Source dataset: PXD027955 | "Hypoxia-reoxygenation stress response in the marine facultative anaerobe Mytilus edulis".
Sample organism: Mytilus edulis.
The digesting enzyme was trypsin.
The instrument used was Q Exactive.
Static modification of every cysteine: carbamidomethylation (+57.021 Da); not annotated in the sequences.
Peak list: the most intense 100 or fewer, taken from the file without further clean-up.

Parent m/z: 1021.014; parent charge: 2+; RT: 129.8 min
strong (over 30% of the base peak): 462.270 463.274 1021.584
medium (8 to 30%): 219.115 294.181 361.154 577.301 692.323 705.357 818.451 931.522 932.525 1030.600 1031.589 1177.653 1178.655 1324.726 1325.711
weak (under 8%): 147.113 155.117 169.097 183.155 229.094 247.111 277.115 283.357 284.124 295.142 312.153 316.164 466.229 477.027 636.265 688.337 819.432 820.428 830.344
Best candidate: M[Oxidation]VNNNQFFVLLQDPAFK
Reliability: 99%
Chemical formula: C94H141N23O26S
Calculated monoisotopic mass: 2040.0139 Da
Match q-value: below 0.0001
Neutral mass: 2040.013 Da
Order taken from the database: M1-V2, N4-Q6, P14-A15
Peak assignments:
ion	m/z
y1	147.113
y2	294.181
y4	462.270
y5	577.301
y6	705.357
y7	818.451
y8	931.522
y9	1030.600
y10	1177.653
y11	1324.726
b2	247.111
b3	361.154
y6-NH3	688.337
a2	219.115
int PA	169.097
int NN	229.094
int DPA	284.124
int FF	295.142
int PAF	316.164
y4 M+1	463.274
y8 M+1	932.525
y10 M+1	1178.655